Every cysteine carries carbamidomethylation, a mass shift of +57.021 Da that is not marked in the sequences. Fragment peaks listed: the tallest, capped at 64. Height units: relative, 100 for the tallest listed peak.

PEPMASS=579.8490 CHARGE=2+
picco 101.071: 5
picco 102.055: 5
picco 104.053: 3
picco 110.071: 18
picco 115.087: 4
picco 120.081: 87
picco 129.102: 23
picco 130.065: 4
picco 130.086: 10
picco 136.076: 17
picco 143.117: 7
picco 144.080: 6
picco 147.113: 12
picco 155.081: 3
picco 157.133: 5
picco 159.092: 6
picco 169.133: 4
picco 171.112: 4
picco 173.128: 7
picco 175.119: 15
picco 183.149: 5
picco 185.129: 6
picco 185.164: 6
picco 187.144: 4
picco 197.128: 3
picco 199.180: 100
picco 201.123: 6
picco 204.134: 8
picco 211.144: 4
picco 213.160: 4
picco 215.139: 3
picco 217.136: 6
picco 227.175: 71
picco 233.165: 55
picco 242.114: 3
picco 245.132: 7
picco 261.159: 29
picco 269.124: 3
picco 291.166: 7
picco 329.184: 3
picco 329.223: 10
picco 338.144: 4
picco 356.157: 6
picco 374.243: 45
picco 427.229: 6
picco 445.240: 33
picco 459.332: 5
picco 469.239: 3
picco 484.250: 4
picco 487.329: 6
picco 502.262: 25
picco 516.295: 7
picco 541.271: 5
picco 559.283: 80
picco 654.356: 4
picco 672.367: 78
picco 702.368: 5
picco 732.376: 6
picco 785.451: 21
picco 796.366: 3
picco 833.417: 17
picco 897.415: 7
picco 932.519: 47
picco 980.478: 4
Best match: IIFIIGGPGSGK
Posterior probability: 0.99
Could also be: none close
Modified residues: none
Monoisotopic mass: 1157.6808 Da
Mass error: +2.2 ppm
Species: Homo sapiens
Neutral mass: 1157.683 Da
Order not fixed by the main ion series: P8-G9
Ions assigned: 120.081: imm. F, 129.102: y1-H2O, 130.086: y1-NH3, 143.117: int IG-CO, 147.113: y1, 155.081: int GP, 171.112: int IG, 199.180: a2, 204.134: y2, 227.175: b2, 233.165: int IF-CO, 242.114: int PGS, 261.159: int IF, 269.124: int GGPG, 291.166: y3, 374.243: b3, 427.229: y5-H2O, 445.240: y5, 459.332: a4, 484.250: y6-H2O, 487.329: b4, 502.262: y6, 541.271: y7-H2O, 559.283: y7, 654.356: y8-H2O, 672.367: y8, 785.451: y9, 932.519: y10

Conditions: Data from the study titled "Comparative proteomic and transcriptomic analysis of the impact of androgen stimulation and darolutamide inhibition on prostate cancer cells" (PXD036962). Sample organism: Homo sapiens. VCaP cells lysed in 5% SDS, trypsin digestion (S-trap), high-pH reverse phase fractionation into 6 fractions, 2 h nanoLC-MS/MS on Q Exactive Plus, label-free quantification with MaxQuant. The sample: strain: VCaP; material: prostate cancer cell line. Protease used: trypsin. Tandem mass spectra were obtained on Q Exactive Plus by means of HCD fragmentation.